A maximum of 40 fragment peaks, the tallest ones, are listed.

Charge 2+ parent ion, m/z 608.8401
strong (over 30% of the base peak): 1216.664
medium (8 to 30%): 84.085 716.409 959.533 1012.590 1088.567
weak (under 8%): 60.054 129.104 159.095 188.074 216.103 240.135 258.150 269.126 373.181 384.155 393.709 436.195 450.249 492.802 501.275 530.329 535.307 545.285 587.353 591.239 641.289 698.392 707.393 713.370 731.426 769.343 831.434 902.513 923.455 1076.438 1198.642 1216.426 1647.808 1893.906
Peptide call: KEKDERILW, very high
Mods: none
Formula: C55H89N15O16
Backbone bonds with an ion: 7 of 8
Protein: Translocon-associated protein subunit gamma (SSR3, Q9UNL2)
Position in protein: 115-123
Taxon: Homo sapiens
Neutral mass: 1215.666 Da
Labelled peaks:
* 716.409 = y5
* 831.434 = y6
* 959.533 = y7
* 1088.567 = y8
* 258.150 = b2
* 501.275 = b4
* 393.709 = b6 2+
* 450.249 = b7 2+
* 1012.590 = b8
* 698.392 = y5-H2O
* 240.135 = b2-H2O
* 1216.664 = precursor

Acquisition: Derived from Homo sapiens. Recorded for this sample: strain: LCL 721.220; material: B-lymphoblast cell line; genotype: HLA-B*44:02 with tapasin; extract: MHC class I immunoaffinity purified peptides, acid eluted; fraction: 8. The peptides were analyzed without enzymatic digestion. Acquisition was done on TripleTOF 5600.